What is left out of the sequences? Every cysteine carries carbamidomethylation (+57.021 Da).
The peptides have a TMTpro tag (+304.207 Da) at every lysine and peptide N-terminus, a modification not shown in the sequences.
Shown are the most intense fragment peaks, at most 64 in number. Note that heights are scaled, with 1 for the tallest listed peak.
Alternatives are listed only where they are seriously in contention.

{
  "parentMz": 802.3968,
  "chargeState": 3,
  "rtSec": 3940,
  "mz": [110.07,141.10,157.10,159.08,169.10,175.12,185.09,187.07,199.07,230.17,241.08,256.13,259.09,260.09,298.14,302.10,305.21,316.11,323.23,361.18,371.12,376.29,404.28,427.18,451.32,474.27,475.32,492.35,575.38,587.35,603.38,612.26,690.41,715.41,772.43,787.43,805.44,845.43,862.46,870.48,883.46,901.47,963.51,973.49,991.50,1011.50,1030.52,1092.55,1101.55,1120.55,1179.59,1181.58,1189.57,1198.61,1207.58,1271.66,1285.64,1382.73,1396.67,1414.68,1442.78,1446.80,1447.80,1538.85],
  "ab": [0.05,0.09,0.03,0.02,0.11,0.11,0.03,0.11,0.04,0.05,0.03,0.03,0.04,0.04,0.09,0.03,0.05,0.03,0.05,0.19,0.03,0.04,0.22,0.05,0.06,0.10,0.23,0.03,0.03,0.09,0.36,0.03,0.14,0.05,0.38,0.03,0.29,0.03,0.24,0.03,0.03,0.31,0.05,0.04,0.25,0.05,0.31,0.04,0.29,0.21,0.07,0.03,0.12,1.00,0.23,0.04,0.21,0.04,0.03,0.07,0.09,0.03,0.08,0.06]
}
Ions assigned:
175.12  y1
361.18  y3
474.27  y4
587.35  y5
715.41  y6
772.43  y7
901.47  y8
1030.52  y9
1101.55  y10
1198.61  y11
1285.64  y12
1414.68  y13
404.28  b1
475.32  b2
603.38  b3
690.41  b4
805.44  b5
862.46  b6
991.50  b7
1120.55  b8
1207.58  b9
883.46  y8-H2O
1181.58  y11-NH3
1396.67  y13-H2O
787.43  b5-H2O
845.43  b6-NH3
973.49  b7-H2O
1189.57  b9-H2O
376.29  a1
575.38  a3
963.51  a7
1092.55  a8
1179.59  a9
141.10  int. PA-CO
157.10  int. SP-CO
159.08  int. GE-CO
169.10  int. PA
185.09  int. SP
187.07  int. GE
241.08  int. EE-H2O
256.13  int. SPA
259.09  int. EE
260.09  int. SDG
298.14  int. PAE
302.10  int. DGE
316.11  int. GEE
427.18  int. PAEE
612.26  int. PAEEGQ
305.21  intact tag
Proposed sequence: VAQSDGEESPAEEGQLLGER
ID confidence: 0.99
Calculated mass: 2404.1679 Da
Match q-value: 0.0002
Taxon: Rattus norvegicus

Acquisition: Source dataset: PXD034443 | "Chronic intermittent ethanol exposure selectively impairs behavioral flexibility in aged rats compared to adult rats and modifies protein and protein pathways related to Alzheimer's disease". Species of origin: Rattus norvegicus. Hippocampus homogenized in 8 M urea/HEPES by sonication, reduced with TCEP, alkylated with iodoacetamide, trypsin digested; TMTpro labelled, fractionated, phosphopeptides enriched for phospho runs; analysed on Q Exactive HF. Experimental condition: material: hippocampus; time: young adult (8 weeks old at start); tmt mix: ethanol gavage and water gavage rats; fraction: 2. Digestion enzyme: trypsin. The instrument was Q Exactive HF.